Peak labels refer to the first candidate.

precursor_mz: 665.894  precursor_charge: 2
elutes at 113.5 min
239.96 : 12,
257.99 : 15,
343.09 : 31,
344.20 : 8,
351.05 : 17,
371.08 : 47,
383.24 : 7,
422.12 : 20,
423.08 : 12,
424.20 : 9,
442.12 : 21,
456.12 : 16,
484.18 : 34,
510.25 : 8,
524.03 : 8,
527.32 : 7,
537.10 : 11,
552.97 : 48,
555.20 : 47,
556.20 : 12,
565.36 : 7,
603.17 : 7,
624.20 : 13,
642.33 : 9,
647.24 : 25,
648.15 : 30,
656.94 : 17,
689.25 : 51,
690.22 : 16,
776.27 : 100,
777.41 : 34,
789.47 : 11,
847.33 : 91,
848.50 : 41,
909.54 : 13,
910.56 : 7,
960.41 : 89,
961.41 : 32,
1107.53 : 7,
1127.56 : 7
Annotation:
mz,ion
351.05,y3
422.12,y4
689.25,y7
776.27,y8
847.33,y9
960.41,y10
257.99,b3
371.08,b4
484.18,b5
555.20,b6
642.33,b7
909.54,b10
1127.56,b12
239.96,b3-H2O
624.20,b7-H2O
343.09,a4
456.12,a5
527.32,a6
537.10,y11²⁺ or b6-H2O
656.94,precursor-H2O²⁺
556.20,b6 M+1
690.22,y7 M+1
777.41,y8 M+1
848.50,y9 M+1
910.56,b10 M+1
961.41,y10 M+1
Proposed sequence: ISGILASPGIAFGK [0.99]
Monoisotopic mass: 1329.7656 Da | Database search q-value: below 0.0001 | Protein's organism: Escherichia coli | Precursor neutral mass: 1329.773 Da | Order not fixed by the main ion series: I1-G3, P8-I10, G13-K14

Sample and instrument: Derived from Escherichia coli. Experimental condition: material: cells. Proteolysis was carried out with trypsin. Instrument: LTQ Orbitrap Elite; fragmentation: CID. Fragment tolerance: 0.5 m/z.